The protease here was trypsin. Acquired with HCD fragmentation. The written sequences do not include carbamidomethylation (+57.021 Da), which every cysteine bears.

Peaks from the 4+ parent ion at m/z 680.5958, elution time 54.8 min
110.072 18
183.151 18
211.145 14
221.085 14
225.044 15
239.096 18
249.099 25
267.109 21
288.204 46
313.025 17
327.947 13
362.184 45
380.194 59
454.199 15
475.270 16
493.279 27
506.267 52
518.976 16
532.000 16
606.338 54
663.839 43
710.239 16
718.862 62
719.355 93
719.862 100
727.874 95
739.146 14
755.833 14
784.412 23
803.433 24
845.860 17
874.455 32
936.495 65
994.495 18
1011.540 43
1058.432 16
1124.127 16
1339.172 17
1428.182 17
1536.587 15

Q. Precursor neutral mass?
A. The expression (m/z − 1.00728) × 4 evaluates to 2718.354 Da.

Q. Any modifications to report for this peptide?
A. No modifications to list.

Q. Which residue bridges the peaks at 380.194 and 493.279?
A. Peak-to-peak difference 113.085; matches leucine or isoleucine (L/I), residue mass 113.084.

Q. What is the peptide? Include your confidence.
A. EHLLLQSDDTIQDSLHAKEEELR
Match probability: 99%

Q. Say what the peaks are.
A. imm. H = 110.07, b2-H2O = 249.10, b2 = 267.11, y2 = 288.20, b3-H2O = 362.18, b3 = 380.19, b4-H2O = 475.27, b4 = 493.28, y8^2 = 506.27, y11^2 = 663.84, y12-H2O^2 = 718.86, y12-NH3^2 = 719.36, y12-NH3^2 M+1 = 719.86, y12^2 = 727.87, y13^2 = 784.41, y6 = 803.43, y7 = 874.46, b8 = 936.50, y8-NH3 = 994.50, y8 = 1011.54